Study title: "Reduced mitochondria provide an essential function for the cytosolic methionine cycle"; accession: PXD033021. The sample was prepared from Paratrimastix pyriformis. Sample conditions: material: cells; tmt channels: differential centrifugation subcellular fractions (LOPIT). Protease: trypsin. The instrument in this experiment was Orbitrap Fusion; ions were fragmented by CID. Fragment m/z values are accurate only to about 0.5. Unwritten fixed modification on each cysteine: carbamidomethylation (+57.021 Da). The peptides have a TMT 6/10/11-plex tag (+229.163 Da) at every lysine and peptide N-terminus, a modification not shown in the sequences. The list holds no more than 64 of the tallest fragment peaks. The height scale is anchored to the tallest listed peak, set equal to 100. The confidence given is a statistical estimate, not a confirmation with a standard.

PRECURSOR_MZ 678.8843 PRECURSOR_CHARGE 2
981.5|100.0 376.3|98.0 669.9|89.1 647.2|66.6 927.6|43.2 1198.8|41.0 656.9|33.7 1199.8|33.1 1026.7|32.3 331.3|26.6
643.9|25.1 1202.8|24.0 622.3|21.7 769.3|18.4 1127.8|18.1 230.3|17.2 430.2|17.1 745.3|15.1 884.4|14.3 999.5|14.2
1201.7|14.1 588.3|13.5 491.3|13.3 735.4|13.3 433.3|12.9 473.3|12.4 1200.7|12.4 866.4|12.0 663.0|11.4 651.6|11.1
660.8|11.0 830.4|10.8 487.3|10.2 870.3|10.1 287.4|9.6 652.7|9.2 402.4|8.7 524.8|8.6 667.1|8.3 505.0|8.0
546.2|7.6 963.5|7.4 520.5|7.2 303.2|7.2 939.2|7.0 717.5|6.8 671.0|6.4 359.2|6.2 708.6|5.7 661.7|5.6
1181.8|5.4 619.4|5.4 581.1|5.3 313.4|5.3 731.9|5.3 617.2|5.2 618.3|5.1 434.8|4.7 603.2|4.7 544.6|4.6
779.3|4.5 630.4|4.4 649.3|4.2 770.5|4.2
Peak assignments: [(376.3, "y1"), (491.3, "y2"), (622.3, "y3"), (769.3, "y4"), (870.3, "y5"), (927.6, "y6"), (1026.7, "y7"), (331.3, "b1"), (430.2, "b2"), (487.3, "b3"), (588.3, "b4"), (735.4, "b5"), (866.4, "b6"), (981.5, "b7"), (359.2, "y1-NH3"), (473.3, "y2-H2O"), (717.5, "b5-H2O"), (963.5, "b7-H2O"), (303.2, "a1"), (402.4, "a2"), (669.9, "p-H2O++")]
Ranked matches:
1) TVGTFMDK (0.99)
Modified residues: only the fixed ones
Matched intensity: 51%
Bond coverage: 7 of 7
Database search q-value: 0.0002
Measured neutral mass: 1355.754 Da
Order not shown by the fragments: none